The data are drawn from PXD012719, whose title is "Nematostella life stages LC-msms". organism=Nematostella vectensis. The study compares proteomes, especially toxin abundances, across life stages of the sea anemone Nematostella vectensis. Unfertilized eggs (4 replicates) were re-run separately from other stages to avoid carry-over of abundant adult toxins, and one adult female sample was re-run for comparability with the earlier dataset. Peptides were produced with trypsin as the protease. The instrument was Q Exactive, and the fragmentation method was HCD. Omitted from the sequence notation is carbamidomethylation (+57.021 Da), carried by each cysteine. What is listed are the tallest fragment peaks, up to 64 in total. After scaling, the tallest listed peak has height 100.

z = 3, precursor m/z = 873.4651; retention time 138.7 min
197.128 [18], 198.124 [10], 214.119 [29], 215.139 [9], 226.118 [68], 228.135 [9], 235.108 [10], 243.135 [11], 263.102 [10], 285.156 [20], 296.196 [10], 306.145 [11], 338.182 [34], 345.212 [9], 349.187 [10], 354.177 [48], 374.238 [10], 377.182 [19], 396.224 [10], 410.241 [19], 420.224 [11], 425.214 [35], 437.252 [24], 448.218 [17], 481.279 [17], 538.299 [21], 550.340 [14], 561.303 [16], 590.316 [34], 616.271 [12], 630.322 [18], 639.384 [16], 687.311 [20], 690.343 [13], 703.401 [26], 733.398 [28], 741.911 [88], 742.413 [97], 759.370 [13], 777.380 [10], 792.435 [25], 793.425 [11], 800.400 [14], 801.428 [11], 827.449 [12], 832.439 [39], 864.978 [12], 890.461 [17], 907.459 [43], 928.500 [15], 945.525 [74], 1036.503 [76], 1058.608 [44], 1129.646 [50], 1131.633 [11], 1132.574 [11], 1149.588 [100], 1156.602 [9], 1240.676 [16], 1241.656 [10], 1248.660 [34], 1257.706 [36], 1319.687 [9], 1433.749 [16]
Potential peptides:
1. AAAYALESLPVVNAVIEDNQIVYR (high, 99%)
Mods: none
Elemental formula: C118H188N30O37
Theoretical neutral mass: 2617.3752 Da
Mass error: -0.6 ppm
Intensity explained: 39%
Bond coverage: 17 of 23
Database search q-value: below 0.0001
Organism: Nematostella vectensis
Precursor neutral mass: 2617.373 Da
Residues the ladder does not order: P10-V12, N19-Q20, Y23-R24
Peak assignments:
214.119 → b3+
285.156 → VNA internal
296.196 → PVV internal
306.145 → AAY internal
338.182 → y2+
349.187 → a4+
377.182 → b4+
410.241 → PVVN internal
420.224 → y3-NH3+
437.252 → y3+
448.218 → b5+
481.279 → PVVNA internal
550.340 → y4+
561.303 → b6+
690.343 → b7+
759.370 → b8-H2O+
777.380 → b8+
792.435 → y6+
864.978 → y15++
890.461 → b9+
907.459 → y7+
1036.503 → y8+
1132.574 → y9-NH3+
1149.588 → y9+
1248.660 → y10+
1319.687 → y11+
1433.749 → y12+